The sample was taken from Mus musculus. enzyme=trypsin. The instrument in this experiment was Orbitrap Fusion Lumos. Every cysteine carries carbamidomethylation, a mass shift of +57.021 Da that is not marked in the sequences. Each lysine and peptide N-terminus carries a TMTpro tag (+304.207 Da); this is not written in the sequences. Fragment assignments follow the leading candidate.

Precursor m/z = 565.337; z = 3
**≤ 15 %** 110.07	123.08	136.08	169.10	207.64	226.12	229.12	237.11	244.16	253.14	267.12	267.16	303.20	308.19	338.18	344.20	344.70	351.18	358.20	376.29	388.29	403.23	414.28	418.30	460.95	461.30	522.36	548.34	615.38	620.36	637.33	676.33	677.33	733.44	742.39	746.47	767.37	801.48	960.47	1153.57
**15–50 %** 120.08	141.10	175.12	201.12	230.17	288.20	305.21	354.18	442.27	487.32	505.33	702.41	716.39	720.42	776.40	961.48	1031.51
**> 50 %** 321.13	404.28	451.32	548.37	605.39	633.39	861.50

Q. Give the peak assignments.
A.
201.12	int(LD-CO)
229.12	int(LD)
303.20	y3^2
305.21	whole tag
376.29	a1
404.28	b1
451.32	y1
487.32	b2-H2O
505.33	b2
548.37	y2
605.39	y3
615.38	b3-H2O
633.39	b3
702.41	y4-H2O
720.42	y4
746.47	b4
861.50	b5

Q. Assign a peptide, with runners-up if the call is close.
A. VTQLDLDGPK
How sure: very high

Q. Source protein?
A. 28 kDa heat- and acid-stable phosphoprotein (Pdap1, Q3UHX2), residues 96 to 105.